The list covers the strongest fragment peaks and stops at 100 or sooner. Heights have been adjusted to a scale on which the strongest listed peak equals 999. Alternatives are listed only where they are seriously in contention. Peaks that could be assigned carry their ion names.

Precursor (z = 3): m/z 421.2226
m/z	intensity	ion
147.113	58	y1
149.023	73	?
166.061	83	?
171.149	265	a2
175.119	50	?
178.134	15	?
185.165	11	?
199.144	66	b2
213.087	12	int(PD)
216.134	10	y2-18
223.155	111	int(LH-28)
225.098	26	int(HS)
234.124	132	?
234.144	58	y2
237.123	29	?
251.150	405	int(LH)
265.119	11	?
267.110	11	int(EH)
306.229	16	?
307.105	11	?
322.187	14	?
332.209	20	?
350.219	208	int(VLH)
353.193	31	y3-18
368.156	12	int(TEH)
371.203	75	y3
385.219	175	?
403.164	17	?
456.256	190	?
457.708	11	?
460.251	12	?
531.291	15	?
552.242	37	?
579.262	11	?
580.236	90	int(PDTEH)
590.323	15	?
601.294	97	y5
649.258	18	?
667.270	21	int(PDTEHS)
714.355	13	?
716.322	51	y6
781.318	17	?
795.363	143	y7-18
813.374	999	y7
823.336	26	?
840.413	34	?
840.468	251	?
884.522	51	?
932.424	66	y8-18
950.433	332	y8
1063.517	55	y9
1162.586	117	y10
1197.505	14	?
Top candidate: VVLHPDTEHSK
Confidence: secure, 99%
Close rivals: none
Modifications: none | Chemical formula: C55H88N16O18 | Precursor error: -0.2 ppm | Explained intensity: 71% | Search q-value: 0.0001 | Protein match: RNA-binding protein 28 (Rbm28, Q8CGC6) | Residues: 356-366 | Protein's organism: Mus musculus | Neutral mass: 1260.646 Da | Stretches of unproven order: T7-E8

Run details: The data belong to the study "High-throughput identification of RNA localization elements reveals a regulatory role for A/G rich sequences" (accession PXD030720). Organism(s): Mus musculus. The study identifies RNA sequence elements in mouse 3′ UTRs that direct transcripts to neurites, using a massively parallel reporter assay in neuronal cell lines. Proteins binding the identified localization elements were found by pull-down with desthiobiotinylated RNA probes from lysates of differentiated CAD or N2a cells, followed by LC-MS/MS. The sample: material: RNA pull-down eluate from differentiated neuronal cell lysate; extract: desthiobiotinylated RNA affinity purification. Proteolysis was carried out with trypsin. Mass spectrometer: Q Exactive HF. Fragment m/z values are singly charged equivalents where a charge could be assigned, and as recorded otherwise.